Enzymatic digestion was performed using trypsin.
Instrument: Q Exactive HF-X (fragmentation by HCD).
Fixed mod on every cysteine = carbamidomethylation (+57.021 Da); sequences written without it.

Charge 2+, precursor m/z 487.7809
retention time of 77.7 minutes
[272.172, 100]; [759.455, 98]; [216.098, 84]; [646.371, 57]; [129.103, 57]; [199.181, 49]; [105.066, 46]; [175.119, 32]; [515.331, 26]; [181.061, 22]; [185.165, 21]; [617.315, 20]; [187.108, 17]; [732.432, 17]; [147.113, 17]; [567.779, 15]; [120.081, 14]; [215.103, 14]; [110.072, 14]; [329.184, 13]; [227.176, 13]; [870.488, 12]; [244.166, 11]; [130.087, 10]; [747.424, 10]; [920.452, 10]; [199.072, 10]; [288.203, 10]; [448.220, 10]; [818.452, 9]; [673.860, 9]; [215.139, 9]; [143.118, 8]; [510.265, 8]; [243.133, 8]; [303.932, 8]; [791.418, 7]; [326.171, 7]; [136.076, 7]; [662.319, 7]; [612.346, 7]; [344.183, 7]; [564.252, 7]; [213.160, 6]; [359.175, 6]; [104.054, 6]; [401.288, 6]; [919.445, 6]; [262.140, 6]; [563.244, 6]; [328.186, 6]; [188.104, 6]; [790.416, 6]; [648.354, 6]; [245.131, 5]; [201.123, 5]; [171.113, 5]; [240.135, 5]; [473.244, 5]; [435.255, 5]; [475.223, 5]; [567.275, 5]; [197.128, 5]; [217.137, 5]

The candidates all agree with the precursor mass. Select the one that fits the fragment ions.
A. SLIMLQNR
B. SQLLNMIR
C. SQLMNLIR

SQLMNLIR, option C.

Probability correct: 90%
What each peak is:
104.054 imm M
175.119 y1
188.104 a2
199.072 b2-NH3
216.098 b2
288.203 y2
329.184 b3
359.175 LMN internal
401.288 y3
515.331 y4
646.371 y5
759.455 y6
870.488 y7-NH3